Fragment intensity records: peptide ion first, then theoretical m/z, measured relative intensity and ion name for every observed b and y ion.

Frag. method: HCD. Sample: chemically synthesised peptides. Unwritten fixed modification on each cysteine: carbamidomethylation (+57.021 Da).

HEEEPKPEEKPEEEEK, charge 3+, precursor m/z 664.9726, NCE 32
147.1128 230 y1+
267.1088 779 b2+
276.1554 260 y2+
375.6745 10 b6++
380.6716 30 y6++
396.1514 210 b3+
405.1980 80 y3+
424.2009 70 b7++
444.7191 30 y7++
488.7222 50 b8++
509.2404 20 y8++
525.1940 999 b4+
534.2406 130 y4+
553.2435 60 b9++
573.7617 20 y9++
617.2910 210 b10++
622.2881 759 y10++
663.2832 40 y5+
686.3356 50 y11++
730.3386 40 b12++
734.8619 230 y12++
750.3417 260 b6+
760.3359 879 y6+
794.8599 50 b13++
799.3832 20 y13++
859.3812 120 b14++
863.9045 140 y14++
888.4309 170 y7+
923.9025 50 b15++
928.4258 200 y15++
976.4371 40 b8+
1017.4735 160 y8+
1105.4796 50 b9+
1146.5161 90 y9+
1233.5746 40 b10+
1243.5688 470 y10+
1371.6638 20 y11+
1468.7166 20 y12+

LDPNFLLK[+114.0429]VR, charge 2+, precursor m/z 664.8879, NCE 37
175.1190 210 y1+
229.1183 70 b2+
274.1874 170 y2+
440.2140 10 b4+
516.3253 480 y3+
550.8324 110 y8++
587.2824 40 b5+
629.4093 999 y4+
700.3665 20 b6+
742.4934 859 y5+
889.5618 839 y6+
1003.6047 629 y7+
1100.6575 320 y8+
1215.6844 20 y9+

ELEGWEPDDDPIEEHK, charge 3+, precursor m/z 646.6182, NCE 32
147.1128 90 y1+
243.1339 240 b2+
284.1717 250 y2+
372.1765 30 b3+
376.7005 230 y6++
413.2143 120 y3+
429.1980 20 b4+
434.2140 50 y7++
491.7274 40 y8++
542.2569 270 y4+
549.2409 40 y9++
597.7673 999 y10++
615.2773 40 b5+
655.3409 110 y5+
662.2886 40 y11++
744.3199 40 b6+
752.3937 929 y6+
783.8390 20 y13++
867.4207 160 y7+
982.4476 150 y8+
1097.4746 150 y9+
1194.5273 619 y10+
1323.5699 40 y11+